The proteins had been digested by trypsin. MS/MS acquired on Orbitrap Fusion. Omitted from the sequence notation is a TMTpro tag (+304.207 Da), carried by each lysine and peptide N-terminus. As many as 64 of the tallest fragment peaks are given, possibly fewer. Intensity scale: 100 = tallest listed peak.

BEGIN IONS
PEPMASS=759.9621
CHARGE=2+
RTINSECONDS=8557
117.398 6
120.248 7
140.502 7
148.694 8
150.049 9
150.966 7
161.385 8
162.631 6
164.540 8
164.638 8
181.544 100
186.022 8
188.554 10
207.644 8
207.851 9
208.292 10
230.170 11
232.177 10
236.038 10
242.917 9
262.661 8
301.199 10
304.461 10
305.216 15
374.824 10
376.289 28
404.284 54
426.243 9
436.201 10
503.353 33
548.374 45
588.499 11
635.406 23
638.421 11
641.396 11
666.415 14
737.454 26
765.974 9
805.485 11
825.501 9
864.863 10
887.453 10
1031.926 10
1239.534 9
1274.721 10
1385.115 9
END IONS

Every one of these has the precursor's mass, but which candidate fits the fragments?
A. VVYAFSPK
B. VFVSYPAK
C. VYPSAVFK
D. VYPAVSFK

Answer A: VVYAFSPK. The counts of b and y ions that match are 6 for A, 2 for B, 1 for C and 1 for D.

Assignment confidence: near certain
Fragment annotation:
  404.284 b1
  548.374 y2
  503.353 b2
  376.289 a1
  737.454 b4
  635.406 y3
  305.216 tag ion
  666.415 b3
  638.421 a3